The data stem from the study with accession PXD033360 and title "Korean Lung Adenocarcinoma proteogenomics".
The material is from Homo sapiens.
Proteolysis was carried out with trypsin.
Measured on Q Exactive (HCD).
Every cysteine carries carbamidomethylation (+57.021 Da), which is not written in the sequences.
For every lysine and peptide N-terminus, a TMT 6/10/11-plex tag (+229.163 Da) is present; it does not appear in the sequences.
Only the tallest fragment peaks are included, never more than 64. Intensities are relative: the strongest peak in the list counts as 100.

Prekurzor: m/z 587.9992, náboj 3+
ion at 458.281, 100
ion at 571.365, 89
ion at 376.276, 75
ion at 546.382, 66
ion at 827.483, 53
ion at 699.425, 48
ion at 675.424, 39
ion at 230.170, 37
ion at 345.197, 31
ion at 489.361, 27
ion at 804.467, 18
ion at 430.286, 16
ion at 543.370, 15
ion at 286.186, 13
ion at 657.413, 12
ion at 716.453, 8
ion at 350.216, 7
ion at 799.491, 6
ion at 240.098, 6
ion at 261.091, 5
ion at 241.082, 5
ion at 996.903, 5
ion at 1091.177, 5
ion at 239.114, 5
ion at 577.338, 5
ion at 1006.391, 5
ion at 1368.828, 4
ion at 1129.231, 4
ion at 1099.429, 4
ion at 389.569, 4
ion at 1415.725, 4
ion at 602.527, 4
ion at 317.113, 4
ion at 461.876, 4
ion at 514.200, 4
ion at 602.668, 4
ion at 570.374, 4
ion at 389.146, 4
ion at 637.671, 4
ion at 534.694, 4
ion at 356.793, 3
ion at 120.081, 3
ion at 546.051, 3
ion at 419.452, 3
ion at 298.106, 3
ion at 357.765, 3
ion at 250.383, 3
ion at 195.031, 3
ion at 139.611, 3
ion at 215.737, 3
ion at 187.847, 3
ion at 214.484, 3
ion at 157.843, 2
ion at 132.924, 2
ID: DLLQQMEEGLK (99%)
Modified residues: only the fixed ones; Calculated monoisotopic mass: 1760.9748 Da; Precursor mass error: +0.5 ppm; From protein: LanC-like protein 2 (LANCL2, Q9NS86); Protein positions: 83-93; Species: Homo sapiens; Observed mass: 1760.976 Da; Stretches of unproven order: none
Labelled peaks:
ion at 458.281, 100 [b2]
ion at 571.365, 89 [b3]
ion at 376.276, 75 [y1]
ion at 546.382, 66 [y3]
ion at 827.483, 53 [b5]
ion at 699.425, 48 [b4]
ion at 675.424, 39 [y4]
ion at 230.170, 37 [cleaved tag]
ion at 345.197, 31 [b1]
ion at 489.361, 27 [y2]
ion at 804.467, 18 [y5]
ion at 430.286, 16 [a2]
ion at 543.370, 15 [a3]
ion at 286.186, 13 [?]
ion at 657.413, 12 [y4-H2O]
ion at 716.453, 8 [?]
ion at 350.216, 7 [?]
ion at 799.491, 6 [a5]
ion at 240.098, 6 [?]
ion at 261.091, 5 [internal-ME]
ion at 241.082, 5 [?]
ion at 996.903, 5 [?]
ion at 1091.177, 5 [?]
ion at 239.114, 5 [?]
ion at 577.338, 5 [?]
ion at 1006.391, 5 [?]
ion at 1368.828, 4 [?]
ion at 1129.231, 4 [?]
ion at 1099.429, 4 [?]
ion at 389.569, 4 [?]
ion at 1415.725, 4 [?]
ion at 602.527, 4 [?]
ion at 317.113, 4 [?]
ion at 461.876, 4 [?]
ion at 514.200, 4 [?]
ion at 602.668, 4 [?]
ion at 570.374, 4 [?]
ion at 389.146, 4 [internal-QME]
ion at 637.671, 4 [?]
ion at 534.694, 4 [?]
ion at 356.793, 3 [?]
ion at 120.081, 3 [?]
ion at 546.051, 3 [?]
ion at 419.452, 3 [?]
ion at 298.106, 3 [?]
ion at 357.765, 3 [?]
ion at 250.383, 3 [?]
ion at 195.031, 3 [?]
ion at 139.611, 3 [?]
ion at 215.737, 3 [?]
ion at 187.847, 3 [?]
ion at 214.484, 3 [?]
ion at 157.843, 2 [?]
ion at 132.924, 2 [?]